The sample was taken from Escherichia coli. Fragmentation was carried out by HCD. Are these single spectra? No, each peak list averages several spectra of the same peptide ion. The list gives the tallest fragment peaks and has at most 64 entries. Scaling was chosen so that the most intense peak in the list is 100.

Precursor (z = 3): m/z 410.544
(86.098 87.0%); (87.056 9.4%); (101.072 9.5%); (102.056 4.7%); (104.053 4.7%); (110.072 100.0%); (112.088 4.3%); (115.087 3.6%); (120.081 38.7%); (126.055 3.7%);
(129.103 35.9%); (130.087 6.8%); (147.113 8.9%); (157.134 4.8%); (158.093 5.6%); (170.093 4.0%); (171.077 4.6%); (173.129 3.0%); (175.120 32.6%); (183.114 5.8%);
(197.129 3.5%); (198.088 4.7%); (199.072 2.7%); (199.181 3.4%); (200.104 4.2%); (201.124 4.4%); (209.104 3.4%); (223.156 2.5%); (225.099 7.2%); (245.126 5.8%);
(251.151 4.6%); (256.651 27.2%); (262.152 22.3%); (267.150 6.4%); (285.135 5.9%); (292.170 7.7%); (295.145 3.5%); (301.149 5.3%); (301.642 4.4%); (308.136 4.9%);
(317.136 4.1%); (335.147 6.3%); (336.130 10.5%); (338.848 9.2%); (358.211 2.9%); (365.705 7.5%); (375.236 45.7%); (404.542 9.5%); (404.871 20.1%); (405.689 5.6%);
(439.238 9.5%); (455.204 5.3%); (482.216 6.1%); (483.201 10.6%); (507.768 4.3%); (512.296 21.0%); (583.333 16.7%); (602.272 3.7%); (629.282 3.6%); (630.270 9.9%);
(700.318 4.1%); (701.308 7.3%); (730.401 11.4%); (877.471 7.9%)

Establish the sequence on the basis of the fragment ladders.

Precursor neutral mass is 1228.610 Da (m/z 410.544, charge state 3+).

y ions, from the C-terminus, starting at water plus a proton (19.018):
y1 175.120: +156.102 = R
y2 262.152: +87.032 = S
y3 375.236: +113.084 = L/I
y4 512.296: +137.060 = H
y5 583.333: +71.037 = A
y6 730.401: +147.068 = F
y7 877.471: +147.070 = F
Interval from the last y ion to the full peptide (MH+): 352.15 = a stretch that the mass alone does not identify

These singly charged ions give only part of the sequence: [352.15 Da]FFAHLSR. Read L as L or I.

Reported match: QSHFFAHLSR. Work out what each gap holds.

Gap 352.15 -> QSH (352.150)
The whole peptide comes to 1228.610 Da, against 1228.610 measured.

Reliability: near certain
Assigned peaks: imm L/I = 86.098 | a1 = 101.072 | imm H = 110.072 | imm R-NH3 = 112.088 | imm F = 120.081 | y1-NH3 = 158.093 | internal-LS-CO = 173.129 | y1 = 175.120 | internal-LS-H2O = 183.114 | b2-H2O = 198.088 | b2-NH3 = 199.072 | internal-LS = 201.124 | internal-AH = 209.104 | internal-HL-CO = 223.156 | internal-SH = 225.099 | y2-NH3 = 245.126 | internal-HL = 251.151 | y4++ = 256.651 | y2 = 262.152 | internal-FF-CO = 267.150 | internal-HF = 285.135 | y5++ = 292.170 | internal-FF = 295.145 | b3-H2O = 335.147 | b3-NH3 = 336.130 | y8+++ = 338.848 | y3-NH3 = 358.211 | y6++ = 365.705 | y3 = 375.236 | precursor-H2O+++ = 404.542 | precursor-NH3+++ = 404.871 | y7++ = 439.238 | b4-H2O = 482.216 | b4-NH3 = 483.201 | y8++ = 507.768 | y4 = 512.296 | y5 = 583.333 | b5-H2O = 629.282 | b5-NH3 = 630.270 | b6-H2O = 700.318 | b6-NH3 = 701.308 | y6 = 730.401 | y7 = 877.471